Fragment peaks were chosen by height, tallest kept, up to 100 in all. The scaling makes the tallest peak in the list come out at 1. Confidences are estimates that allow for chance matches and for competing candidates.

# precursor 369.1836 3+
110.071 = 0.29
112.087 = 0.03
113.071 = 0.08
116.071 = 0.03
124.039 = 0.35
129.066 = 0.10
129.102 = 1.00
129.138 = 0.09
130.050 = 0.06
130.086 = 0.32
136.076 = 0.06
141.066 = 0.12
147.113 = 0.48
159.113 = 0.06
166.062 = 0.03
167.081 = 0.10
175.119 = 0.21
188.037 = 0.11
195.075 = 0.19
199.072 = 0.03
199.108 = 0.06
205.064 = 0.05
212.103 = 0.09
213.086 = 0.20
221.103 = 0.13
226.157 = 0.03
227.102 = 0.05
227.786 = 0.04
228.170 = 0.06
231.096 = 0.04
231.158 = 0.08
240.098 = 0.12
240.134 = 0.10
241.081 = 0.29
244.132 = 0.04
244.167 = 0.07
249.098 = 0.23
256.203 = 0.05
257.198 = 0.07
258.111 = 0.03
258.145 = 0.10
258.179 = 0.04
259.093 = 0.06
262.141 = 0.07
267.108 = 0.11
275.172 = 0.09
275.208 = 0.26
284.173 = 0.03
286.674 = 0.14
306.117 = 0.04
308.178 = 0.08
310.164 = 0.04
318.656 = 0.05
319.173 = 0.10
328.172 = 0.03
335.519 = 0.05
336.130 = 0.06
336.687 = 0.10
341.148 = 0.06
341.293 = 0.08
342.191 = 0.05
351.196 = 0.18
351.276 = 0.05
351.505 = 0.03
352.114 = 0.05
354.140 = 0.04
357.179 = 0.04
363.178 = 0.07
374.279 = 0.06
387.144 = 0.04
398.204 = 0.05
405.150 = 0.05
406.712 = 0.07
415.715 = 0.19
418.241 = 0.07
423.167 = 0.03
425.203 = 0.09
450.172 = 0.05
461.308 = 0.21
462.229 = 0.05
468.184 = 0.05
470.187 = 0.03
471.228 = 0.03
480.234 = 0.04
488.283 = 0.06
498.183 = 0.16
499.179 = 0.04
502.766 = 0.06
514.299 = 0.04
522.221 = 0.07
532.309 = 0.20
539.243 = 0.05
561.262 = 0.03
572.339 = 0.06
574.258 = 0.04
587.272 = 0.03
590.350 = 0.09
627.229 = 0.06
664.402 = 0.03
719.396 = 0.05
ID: QEEEESVKK, 0.99
Modified residues: none | Formula: C45H76N12O20 | Calculated monoisotopic mass: 1104.5299 Da | Error: -0.8 ppm | Matched intensity: 41% | Bond coverage: 7 of 8 | Order taken from the database: Q1-E2
Marked peaks: y1 +K = 147.113; y2 +K = 275.208; y3 +V = 374.279; y4 +S = 461.308; y4(2+) = 231.158; y5 +E = 590.350; y6 +E = 719.396; b2 +QE = 258.111; y1-18 = 129.102; y1-17 = 130.086; y2-18 = 257.198; y2-17 = 258.179; y5-18 = 572.339; y5-18(2+) = 286.674; y6-18(2+) = 351.196; y7-18(2+) = 415.715; y8-18(2+) = 480.234; b2-18 = 240.098; b2-17 = 241.081; b4-18 = 498.183; b5-18 = 627.229; precursor-18(3+) = 363.178
Likely co-fragmented peptide: EHSNPNYDK, 3+, precursor 368.50. Ions: y2 = 262.141; b2 = 267.108; b3 = 354.140; y3 = 425.203; b4 = 468.184; y4 = 539.243

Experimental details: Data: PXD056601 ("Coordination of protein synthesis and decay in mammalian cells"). Source species: Mus musculus. The protein sample was treated with trypsin for digestion. MS instrument: Orbitrap Exploris 480 | fragmentation: HCD.